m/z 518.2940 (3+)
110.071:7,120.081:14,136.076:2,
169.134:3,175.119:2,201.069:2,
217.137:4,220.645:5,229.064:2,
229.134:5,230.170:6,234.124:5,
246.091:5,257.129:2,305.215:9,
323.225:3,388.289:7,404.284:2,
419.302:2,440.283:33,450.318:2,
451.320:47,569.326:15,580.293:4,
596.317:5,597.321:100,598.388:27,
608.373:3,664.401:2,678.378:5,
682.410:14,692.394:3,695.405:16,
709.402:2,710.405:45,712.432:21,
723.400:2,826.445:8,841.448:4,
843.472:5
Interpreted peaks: 451.320 y1 +K(+304.21), 598.388 y2 +F, 712.432 y3 +N, 843.472 y4 +M, 597.321 b2 +(+304.21)-YE, 710.405 b3 +I, 841.448 b4 +M, 695.405 y3-NH3, 826.445 y4-NH3, 692.394 b3-H2O, 440.283 a1, 569.326 a2, 682.410 a3, 246.091 MN internal, 120.081 imm. F, 136.076 imm. Y, 305.215 cleaved tag
Ranking:
* (+304.21)-YEIMNFK(+304.21) (99%)
Modified residues: a TMTpro tag on the N-terminus and a TMTpro tag on K7
Monoisotopic mass: 1551.8616 Da
Mass error: -0.9 ppm
Intensity explained: 82%
Bonds covered: 5 of 6
Protein match: Metabotropic glutamate receptor 5 (Grm5, P31424)
Location: 465-471
Order not shown by the fragments: Y1-E2

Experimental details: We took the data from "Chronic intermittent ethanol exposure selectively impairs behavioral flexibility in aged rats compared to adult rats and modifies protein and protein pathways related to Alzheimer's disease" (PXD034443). Taxonomy: Rattus norvegicus. Conditions of this sample: material: hippocampus; time: young adult (8 weeks old at start); tmt mix: ethanol gavage and water gavage rats; fraction: 13. The digestion used trypsin. These spectra were measured on Q Exactive HF.